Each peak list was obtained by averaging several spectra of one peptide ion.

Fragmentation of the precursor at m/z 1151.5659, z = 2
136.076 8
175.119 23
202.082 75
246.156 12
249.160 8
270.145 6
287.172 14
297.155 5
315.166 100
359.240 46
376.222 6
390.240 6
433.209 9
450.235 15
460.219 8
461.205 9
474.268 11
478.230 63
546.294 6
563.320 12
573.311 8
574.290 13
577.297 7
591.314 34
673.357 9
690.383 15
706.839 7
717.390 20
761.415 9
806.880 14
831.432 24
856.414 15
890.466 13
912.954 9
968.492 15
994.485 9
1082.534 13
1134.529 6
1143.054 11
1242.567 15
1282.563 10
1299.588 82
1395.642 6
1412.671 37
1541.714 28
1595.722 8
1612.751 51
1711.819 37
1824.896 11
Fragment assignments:
- y1 +R, 175.12
- y2 +A, 246.16
- y3 +I, 359.24
- y4 +D, 474.27
- y7 +GSV, 717.39
- y8 +N, 831.43
- y9 +H, 968.49
- y10 +N, 1082.53
- y11 +C[Carbamidomethyl], 1242.57
- y12 +G, 1299.59
- y13 +I, 1412.67
- y13(2+), 706.84
- y14 +E, 1541.71
- y15 +A, 1612.75
- y15(2+), 806.88
- y16 +V, 1711.82
- y16(2+), 856.41
- y17 +I, 1824.90
- y17(2+), 912.95
- y18(2+) +Y, 994.49
- b2 +SN, 202.08
- b3 +I, 315.17
- b4 +Y, 478.23
- b5 +I, 591.31
- b6 +V, 690.38
- b7 +A, 761.42
- b8 +E, 890.47
- y12-17, 1282.56
- y13-17, 1395.64
- y15-17, 1595.72
- b3-18, 297.16
- b4-18, 460.22
- b4-17, 461.21
- b5-17, 574.29
- b6-17, 673.36
- a3, 287.17
- a4, 450.24
- a5, 563.32
- precursor-17(2+), 1143.05
- internal YIV, 376.22
- internal IYI, 390.24
- imm. Y, 136.08
Rank 1: SNIYIVAEIGC[Carbamidomethyl]NHNGSVDIAR
Match probability: 0.99
Mods: carbamidomethylation on C11
Formula: C97H156N30O33S
Calculated monoisotopic mass: 2301.1172 Da
Intensity explained: 95%

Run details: Species: Escherichia coli. Fragmentation mode: HCD.